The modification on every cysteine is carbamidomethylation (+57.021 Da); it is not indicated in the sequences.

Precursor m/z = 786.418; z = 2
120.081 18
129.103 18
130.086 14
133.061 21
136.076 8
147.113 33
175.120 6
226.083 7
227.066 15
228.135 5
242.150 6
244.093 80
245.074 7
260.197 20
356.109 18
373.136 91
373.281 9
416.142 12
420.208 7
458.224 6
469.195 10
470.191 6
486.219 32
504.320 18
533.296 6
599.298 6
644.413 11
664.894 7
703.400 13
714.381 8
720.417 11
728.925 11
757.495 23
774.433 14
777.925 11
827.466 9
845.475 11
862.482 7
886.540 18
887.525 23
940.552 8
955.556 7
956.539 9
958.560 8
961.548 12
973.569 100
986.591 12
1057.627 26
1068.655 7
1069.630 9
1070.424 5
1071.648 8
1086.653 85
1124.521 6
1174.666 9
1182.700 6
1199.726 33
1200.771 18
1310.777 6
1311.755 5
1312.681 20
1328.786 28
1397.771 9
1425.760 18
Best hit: DENGVAVIAGLIDASK
Confidence: very high
Other possibilities: none found
Modified residues: none
Backbone bonds with an ion: 10 of 15
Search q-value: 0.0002
Taxon: Vibrio cholerae
Measured neutral mass: 1570.821 Da
Matched peaks:
120.081 18 (?)
129.103 18 (y1-H2O)
130.086 14 (y1-NH3)
133.061 21 (?)
136.076 8 (?)
147.113 33 (y1)
175.120 6 (?)
226.083 7 (?)
227.066 15 (b2-H2O)
228.135 5 (?)
242.150 6 (?)
244.093 80 (?)
245.074 7 (b2)
260.197 20 (?)
356.109 18 (?)
373.136 91 (?)
373.281 9 (?)
416.142 12 (b4)
420.208 7 (y4)
458.224 6 (?)
469.195 10 (?)
470.191 6 (?)
486.219 32 (?)
504.320 18 (?)
533.296 6 (y5)
599.298 6 (?)
644.413 11 (?)
664.894 7 (?)
703.400 13 (y7)
714.381 8 (?)
720.417 11 (?)
728.925 11 (?)
757.495 23 (?)
774.433 14 (y8)
777.925 11 (?)
827.466 9 (?)
845.475 11 (?)
862.482 7 (?)
886.540 18 (?)
887.525 23 (y9)
940.552 8 (?)
955.556 7 (?)
956.539 9 (?)
958.560 8 (?)
961.548 12 (?)
973.569 100 (?)
986.591 12 (y10)
1057.627 26 (y11)
1068.655 7 (?)
1069.630 9 (?)
1070.424 5 (?)
1071.648 8 (?)
1086.653 85 (?)
1124.521 6 (?)
1174.666 9 (?)
1182.700 6 (?)
1199.726 33 (?)
1200.771 18 (?)
1310.777 6 (?)
1311.755 5 (?)
1312.681 20 (?)
1328.786 28 (?)
1397.771 9 (?)
1425.760 18 (?)
Another precursor seems to contribute: DQELLSEIRDLLK, 2+, precursor 786.44. Ions: 244.093 [b2] | 260.197 [y2] | 373.136 [b3] | 373.281 [y3] | 486.219 [b4] | 644.413 [y5] | 757.495 [y6] | 886.540 [y7] | 973.569 [y8] | 1086.653 [y9] | 1312.681 [b11] | 1328.786 [y11] | 1425.760 [b12]

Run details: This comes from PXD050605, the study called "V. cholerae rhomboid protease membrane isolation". Derived from Vibrio cholerae O1 biovar El Tor str. N16961. Experimental condition: strain: N16961; material: membrane fraction; fraction: gel band 10. Protease used: trypsin. The instrument was Orbitrap Fusion Lumos.